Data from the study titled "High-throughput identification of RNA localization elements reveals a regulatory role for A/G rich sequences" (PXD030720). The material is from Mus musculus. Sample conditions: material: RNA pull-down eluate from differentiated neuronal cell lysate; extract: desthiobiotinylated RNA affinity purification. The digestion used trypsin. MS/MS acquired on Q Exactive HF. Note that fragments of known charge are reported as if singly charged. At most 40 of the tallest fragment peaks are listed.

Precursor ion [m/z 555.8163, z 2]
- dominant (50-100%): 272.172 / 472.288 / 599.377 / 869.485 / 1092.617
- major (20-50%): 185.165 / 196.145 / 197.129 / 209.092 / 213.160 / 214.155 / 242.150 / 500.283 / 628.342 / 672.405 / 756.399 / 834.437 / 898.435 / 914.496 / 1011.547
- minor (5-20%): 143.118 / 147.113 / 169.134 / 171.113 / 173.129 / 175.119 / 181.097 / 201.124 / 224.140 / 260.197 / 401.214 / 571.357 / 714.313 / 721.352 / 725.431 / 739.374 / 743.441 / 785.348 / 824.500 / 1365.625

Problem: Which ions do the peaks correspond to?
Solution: 175.119 is y1, 272.172 is y2, 401.214 is y3, 500.283 is y4, 628.342 is y5, 756.399 is y6, 869.485 is y7, 242.150 is b2, 739.374 is y6-NH3, 224.140 is b2-H2O, 214.155 is a2

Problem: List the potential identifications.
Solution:
1. QILQQVEPR: confident